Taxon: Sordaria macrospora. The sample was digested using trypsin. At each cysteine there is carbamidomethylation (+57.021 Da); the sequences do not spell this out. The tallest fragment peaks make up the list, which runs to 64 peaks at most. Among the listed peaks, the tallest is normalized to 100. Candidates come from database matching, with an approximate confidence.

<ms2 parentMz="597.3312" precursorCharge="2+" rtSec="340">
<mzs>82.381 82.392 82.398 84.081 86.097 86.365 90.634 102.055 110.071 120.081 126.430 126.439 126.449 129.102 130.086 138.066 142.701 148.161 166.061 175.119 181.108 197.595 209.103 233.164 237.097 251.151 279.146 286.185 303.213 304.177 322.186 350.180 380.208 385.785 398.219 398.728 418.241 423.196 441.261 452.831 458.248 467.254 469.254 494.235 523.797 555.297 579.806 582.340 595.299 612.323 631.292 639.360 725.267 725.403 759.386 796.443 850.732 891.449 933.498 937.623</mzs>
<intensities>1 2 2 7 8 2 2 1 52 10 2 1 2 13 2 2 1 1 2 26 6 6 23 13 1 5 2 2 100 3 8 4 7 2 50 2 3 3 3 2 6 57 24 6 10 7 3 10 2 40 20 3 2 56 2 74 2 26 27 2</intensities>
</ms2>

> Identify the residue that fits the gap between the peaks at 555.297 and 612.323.
A gap of 57.026 fits glycine (G), residue mass 57.021.

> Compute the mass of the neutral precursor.
The value is 1192.648 Da, the product of (m/z − 1.00728) and 2.

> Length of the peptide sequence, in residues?
10 residues.

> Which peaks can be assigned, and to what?
175.119 y1; 303.213 y2; 418.241 y3; 555.297 y4; 612.323 y5; 725.403 y6; 796.443 y7; 398.728 y7²⁺; 933.498 y8; 467.254 y8²⁺; 523.797 y9²⁺; 398.219 b3; 469.254 b4; 582.340 b5; 639.360 b6; 891.449 b8; 286.185 y2-NH3; 595.299 y5-NH3; 458.248 y8-H2O²⁺; 380.208 b3-H2O; 233.164 a2; 441.261 a4; 181.108 internal-HA-CO; 209.103 internal-HA; 251.151 internal-LH; 322.186 internal-LHA; 423.196 internal-LGHD; 84.081 Imm-K-NH3; 86.097 Imm-L/I; 110.071 Imm-H; 120.081 Imm-F

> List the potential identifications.
1. FLHALGHDKR, 99%

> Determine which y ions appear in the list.
y1, y2, y3, y4, y5, y6, y7, y8 and y9.

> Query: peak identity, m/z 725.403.
The ion y6 accounts for m/z 725.403: the last 6 residues (LGHDKR), charge 1+.